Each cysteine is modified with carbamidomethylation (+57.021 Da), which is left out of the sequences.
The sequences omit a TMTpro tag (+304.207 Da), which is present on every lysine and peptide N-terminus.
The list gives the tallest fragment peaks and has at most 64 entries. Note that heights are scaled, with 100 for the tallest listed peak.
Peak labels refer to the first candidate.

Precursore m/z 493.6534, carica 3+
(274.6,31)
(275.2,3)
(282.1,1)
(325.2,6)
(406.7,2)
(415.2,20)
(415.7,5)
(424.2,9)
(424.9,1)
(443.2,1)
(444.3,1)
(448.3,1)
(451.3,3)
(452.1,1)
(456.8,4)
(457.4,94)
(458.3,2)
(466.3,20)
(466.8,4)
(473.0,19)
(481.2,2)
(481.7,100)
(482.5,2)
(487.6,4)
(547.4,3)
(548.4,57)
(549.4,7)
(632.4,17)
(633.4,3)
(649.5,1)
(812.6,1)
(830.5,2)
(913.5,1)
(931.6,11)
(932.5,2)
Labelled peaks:
451.3	y1
548.4	y2
274.6	y2^2
325.2	y3^2
424.2	y5^2
632.4	b3
830.5	b5
931.6	b6
466.3	b6^2
415.2	y5-H2O^2
457.4	b6-H2O^2
452.1	y1 M+1
549.4	y2 M+1
633.4	b3 M+1
932.5	b6 M+1
Top candidate: LTLPTTPK
Estimated probability: 0.99
Lower-ranked matches: none
Molecular formula: C56[13C]14H121N11[15N]4O18 | Monoisotopic mass: 1477.9365 Da | Error: +1.3 ppm | Explained intensity: 64% | Protein match: NTP pyrophosphohydrolase MazG putative catalytic core domain-containing protein (KY5_2578, A0A291Q7U5) | Position in protein: 101-108 | Taxon: Streptomyces formicae | Residues the ladder does not order: L1-L3, P4-T5

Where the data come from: Origin (species): Streptomyces formicae. The sample: material: whole-cell biomass; medium: SFM agar; time: 5 days growth. Digestion: trypsin. Instrument: Orbitrap Eclipse, CID. Expect fragment mass errors of up to 0.5 m/z.